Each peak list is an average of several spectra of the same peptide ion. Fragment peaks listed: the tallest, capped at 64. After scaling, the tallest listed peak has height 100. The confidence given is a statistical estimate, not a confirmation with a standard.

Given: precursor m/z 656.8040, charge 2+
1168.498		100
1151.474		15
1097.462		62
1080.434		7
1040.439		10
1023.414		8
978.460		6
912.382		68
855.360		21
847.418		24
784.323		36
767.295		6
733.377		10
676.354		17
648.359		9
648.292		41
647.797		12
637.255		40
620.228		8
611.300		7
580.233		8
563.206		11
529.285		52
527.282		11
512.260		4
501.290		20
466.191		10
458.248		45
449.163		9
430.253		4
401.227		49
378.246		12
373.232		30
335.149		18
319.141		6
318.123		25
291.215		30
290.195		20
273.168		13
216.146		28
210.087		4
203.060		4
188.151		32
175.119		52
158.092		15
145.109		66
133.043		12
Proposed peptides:
1. (itraq4)-AGQGAFGNMC(cam)R - 0.99
Calculated mass: 1311.5934 Da; Share of listed intensity explained: 82%; Bonds covered: 10 of 10; Order not shown by the fragments: none
Fragment assignments: 175.12 [y1]; 335.15 [y2]; 466.19 [y3]; 580.23 [y4]; 637.26 [y5]; 784.32 [y6]; 855.36 [y7]; 912.38 [y8]; 1040.44 [y9]; 1097.46 [y10]; 216.15 [b1]; 273.17 [b2]; 401.23 [b3]; 458.25 [b4]; 529.29 [b5]; 676.35 [b6]; 733.38 [b7]; 847.42 [b8]; 978.46 [b9]; 158.09 [y1-NH3]; 318.12 [y2-NH3]; 449.16 [y3-NH3]; 563.21 [y4-NH3]; 620.23 [y5-NH3]; 767.30 [y6-NH3]; 1023.41 [y9-NH3]; 1080.43 [y10-NH3]; 512.26 [b5-NH3]; 188.15 [a1]; 373.23 [a3]; 430.25 [a4]; 501.29 [a5]; 648.36 [a6]; 647.80 [p-H2O²⁺]; 648.29 [p-NH3²⁺]; 319.14 [internal FGN]; 133.04 [Imm-C(cam)]; 145.11 [tag ion]

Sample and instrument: The sample is from Plasmodium falciparum. Peptides were fragmented with HCD.